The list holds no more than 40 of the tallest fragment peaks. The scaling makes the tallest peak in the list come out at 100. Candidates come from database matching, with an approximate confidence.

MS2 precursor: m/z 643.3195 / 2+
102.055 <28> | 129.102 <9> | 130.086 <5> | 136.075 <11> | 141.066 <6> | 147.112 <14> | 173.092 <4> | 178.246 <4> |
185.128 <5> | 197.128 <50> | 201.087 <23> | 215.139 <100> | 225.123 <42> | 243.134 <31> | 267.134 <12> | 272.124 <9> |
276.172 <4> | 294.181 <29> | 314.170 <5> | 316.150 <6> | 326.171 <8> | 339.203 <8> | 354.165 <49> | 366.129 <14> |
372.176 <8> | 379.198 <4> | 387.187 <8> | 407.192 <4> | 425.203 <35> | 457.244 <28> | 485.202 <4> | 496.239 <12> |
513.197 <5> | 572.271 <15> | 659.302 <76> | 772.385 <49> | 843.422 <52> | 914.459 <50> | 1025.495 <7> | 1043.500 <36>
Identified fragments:
102.055 a1
129.102 y1-18
130.086 y1-17
136.075 Y immonium
147.112 y1
173.092 internal-EA-28
185.128 internal-AI
201.087 internal-EA
215.139 a2
225.123 b2-18
243.134 b2
272.124 internal-EAA
276.172 y2-18
294.181 y2
314.170 internal-LEA
316.150 internal-ISD
354.165 b3-18
366.129 internal-SDY
372.176 b3
387.187 internal-AISD
425.203 b4-18
457.244 y3
496.239 b5-18
513.197 internal-SDYF
572.271 y4
659.302 y5
772.385 y6
843.422 y7
914.459 y8
1025.495 y9-18
1043.500 y9
Best candidate: ELEAAISDYFK
Confidence in the match: almost certain
Modified residues: none; Mass error: +0.5 ppm; Matched intensity: 89%; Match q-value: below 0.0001; Taxon: Prevotella intermedia; Order not shown by the fragments: E1-L2

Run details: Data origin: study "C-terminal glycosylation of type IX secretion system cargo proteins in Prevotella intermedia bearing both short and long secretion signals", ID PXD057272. The sample was taken from Prevotella intermedia ATCC 25611 = DSM 20706. Sample details: strain: ATCC 25611; medium: brain-heart infusion and tryptic soy broth with hemin, vitamin K and cysteine; time: 24 h growth. Proteolysis: trypsin. MS/MS acquired on Orbitrap Fusion Lumos.